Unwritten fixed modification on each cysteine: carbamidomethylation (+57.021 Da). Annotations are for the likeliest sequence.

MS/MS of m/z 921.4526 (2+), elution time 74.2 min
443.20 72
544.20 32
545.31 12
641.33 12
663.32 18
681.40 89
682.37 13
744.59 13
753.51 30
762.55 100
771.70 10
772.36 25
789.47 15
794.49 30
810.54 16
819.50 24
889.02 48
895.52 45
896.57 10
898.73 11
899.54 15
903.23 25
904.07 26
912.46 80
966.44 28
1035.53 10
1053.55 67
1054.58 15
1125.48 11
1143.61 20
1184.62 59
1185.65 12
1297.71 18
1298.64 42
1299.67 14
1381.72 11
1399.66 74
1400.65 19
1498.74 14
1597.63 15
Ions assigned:
- y5, 443.20
- y6, 544.20
- y7, 681.40
- y8, 794.49
- y9, 895.52
- y10, 966.44
- y11, 1053.55
- y12, 1184.62
- y13, 1297.71
- y15^2+, 762.55
- y16^2+, 819.50
- b7, 789.47
- b12, 1298.64
- b13, 1399.66
- y7-18, 663.32
- y11-18, 1035.53
- y15-18^2+, 753.51
- y16-18^2+, 810.54
- b6-17, 641.33
- b7-17, 772.36
- b11-18, 1143.61
- b13-18, 1381.72
- precursor-18^2+, 912.46
- y7 isotope, 682.37
- y9 isotope, 896.57
- y11 isotope, 1054.58
- y12 isotope, 1185.65
- b12 isotope, 1299.67
- b13 isotope, 1400.65
Leading candidate: GFNPELMSATIHTPGGGR
P(correct): 99%
Modifications: none
Molecular formula: C79H124N24O25S
Calculated mass: 1840.8890 Da
Intensity explained: 83%
Bond coverage: 11 of 17
Protein: N-acetyltransferase family protein (NWMN_2596, A0A0H3KAT2)

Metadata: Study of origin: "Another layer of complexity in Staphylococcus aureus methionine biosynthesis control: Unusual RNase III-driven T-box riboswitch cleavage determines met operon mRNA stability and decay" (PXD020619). The analysed material came from Staphylococcus aureus subsp. aureus str. Newman. Experimental condition: strain: Newman; material: cells; medium: chemically defined medium without methionine; treatment: methionine addition after methionine deprivation; dose: 10 mM methionine; time: 240 min after methionine addition; method: Orbitrap Elite, label-free. Peptides were generated by digestion with trypsin. The peptide ions were fragmented by CID. Low-resolution MS/MS; allow 0.5 m/z on fragment masses.